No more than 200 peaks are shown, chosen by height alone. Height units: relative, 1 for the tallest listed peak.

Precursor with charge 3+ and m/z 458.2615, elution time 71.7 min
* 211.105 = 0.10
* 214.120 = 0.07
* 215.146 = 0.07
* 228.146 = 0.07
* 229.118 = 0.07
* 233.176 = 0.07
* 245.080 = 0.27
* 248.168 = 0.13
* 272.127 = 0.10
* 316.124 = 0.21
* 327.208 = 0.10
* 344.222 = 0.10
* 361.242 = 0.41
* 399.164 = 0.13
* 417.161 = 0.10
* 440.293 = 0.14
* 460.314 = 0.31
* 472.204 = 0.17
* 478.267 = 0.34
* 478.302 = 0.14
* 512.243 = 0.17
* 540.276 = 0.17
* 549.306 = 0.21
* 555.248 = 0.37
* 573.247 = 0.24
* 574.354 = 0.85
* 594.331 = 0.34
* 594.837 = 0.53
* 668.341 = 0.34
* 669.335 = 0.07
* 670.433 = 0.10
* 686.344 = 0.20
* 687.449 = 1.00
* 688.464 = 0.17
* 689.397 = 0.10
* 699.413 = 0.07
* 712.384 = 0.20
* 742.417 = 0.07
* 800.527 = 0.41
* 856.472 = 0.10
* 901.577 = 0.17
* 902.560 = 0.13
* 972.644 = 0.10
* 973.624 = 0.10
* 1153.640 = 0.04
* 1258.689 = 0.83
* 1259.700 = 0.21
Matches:
- GVDEATIINVLTK	99%
Theoretical neutral mass: 1371.7609 Da | Intensity explained: 45% | Cleavages seen: 7 of 12
Marked peaks:
361.242 y3
460.314 y4
574.354 y5
687.449 y6
344.222 y6(2+)
800.527 y7
901.577 y8
272.127 b3
472.204 b5
573.247 b6
686.344 b7
478.302 y9-NH3(2+)
555.248 b6-H2O
214.120 NV internal
417.161 DEAT internal

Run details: The sample was sourced from Oncorhynchus mykiss. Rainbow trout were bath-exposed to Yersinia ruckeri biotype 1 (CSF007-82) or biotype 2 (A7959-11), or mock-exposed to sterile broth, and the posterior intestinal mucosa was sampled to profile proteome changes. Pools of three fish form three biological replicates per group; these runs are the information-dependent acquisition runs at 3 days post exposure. The sample: material: posterior intestinal mucosa; treatment: mock exposure (sterile tryptic soya broth); time: 3 days post exposure; extract: FASP tryptic digest. Digested with trypsin. Acquisition instrument: TripleTOF 5600.